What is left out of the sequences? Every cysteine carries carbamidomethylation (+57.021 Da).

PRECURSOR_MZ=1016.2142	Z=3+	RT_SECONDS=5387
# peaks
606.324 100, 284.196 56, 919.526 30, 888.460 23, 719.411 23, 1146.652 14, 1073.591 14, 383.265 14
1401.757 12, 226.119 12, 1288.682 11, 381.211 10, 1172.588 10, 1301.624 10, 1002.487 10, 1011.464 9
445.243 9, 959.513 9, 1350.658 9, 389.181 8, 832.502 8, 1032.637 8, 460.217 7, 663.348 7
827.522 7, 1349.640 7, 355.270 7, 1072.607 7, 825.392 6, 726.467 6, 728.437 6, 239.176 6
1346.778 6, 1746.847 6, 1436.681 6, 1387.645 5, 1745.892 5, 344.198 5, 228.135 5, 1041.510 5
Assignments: y3 = 381.21, y5 = 606.32, y6 = 719.41, y7 = 832.50, y8 = 919.53, y10 = 1146.65, y12 = 1346.78, y26+++ = 959.51, b3 = 284.20, b4 = 383.27, b7 = 726.47, a4 = 355.27, int. PQ = 226.12, int. LN = 228.14, int. PVF = 344.20, int. PQY = 389.18, int. PVFT = 445.24, int. TPFN = 460.22
Proposed peptides: {"GLIVPVFTPFNNDASQSLNLSIIPQYAK": "90%"}
PTMs: none
Molecular formula: C141H220N34O41
Theoretical neutral mass: 3045.6175 Da
Matched intensity: 63%
Bonds covered: 11 of 27
Protein match: N-acetylneuraminate lyase (A0A7M7IZJ8)
Position in protein: 10-37
Organism: Nasonia vitripennis
Order not fixed by the main ion series: G1-L2, P5-F7, T8-Q16, S17-L18, N19-L20, P24-Q25, Y26-K28

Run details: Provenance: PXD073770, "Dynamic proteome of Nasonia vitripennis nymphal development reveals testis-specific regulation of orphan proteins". Organism of origin: Nasonia vitripennis. The protein sample was treated with trypsin for digestion. Instrument for these spectra: Q Exactive HF.